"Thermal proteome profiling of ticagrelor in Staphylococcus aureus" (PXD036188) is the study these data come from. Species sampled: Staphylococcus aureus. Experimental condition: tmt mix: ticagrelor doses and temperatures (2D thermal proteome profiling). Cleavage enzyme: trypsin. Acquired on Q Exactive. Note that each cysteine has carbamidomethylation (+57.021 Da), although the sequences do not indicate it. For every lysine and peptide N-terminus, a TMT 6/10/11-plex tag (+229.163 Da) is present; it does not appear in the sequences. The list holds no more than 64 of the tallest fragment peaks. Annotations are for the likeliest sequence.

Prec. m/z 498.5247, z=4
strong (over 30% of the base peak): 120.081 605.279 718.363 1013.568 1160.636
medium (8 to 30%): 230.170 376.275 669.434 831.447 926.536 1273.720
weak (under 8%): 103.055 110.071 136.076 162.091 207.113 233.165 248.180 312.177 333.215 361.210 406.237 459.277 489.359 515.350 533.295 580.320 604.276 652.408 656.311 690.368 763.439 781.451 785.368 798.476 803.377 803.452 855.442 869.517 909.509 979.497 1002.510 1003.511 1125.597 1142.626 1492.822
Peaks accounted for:
* 376.275 = y1
* 669.434 = y3
* 798.476 = y4
* 869.517 = y5
* 926.536 = y6
* 1013.568 = y7
* 1160.636 = y8
* 1273.720 = y9
* 361.210 = b1
* 605.279 = b3
* 718.363 = b4
* 831.447 = b5
* 515.350 = y2-17
* 652.408 = y3-17
* 781.451 = y4-17
* 909.509 = y6-17
* 1142.626 = y8-18
* 333.215 = a1
* 690.368 = a4
* 803.452 = a5
* 110.071 = H immonium
* 120.081 = F immonium
* 230.170 = intact tag
Candidate sequences:
  MEDIIFSGAEHRK: 99%
Share of listed intensity explained: 88% | Cleavages seen: 10 of 12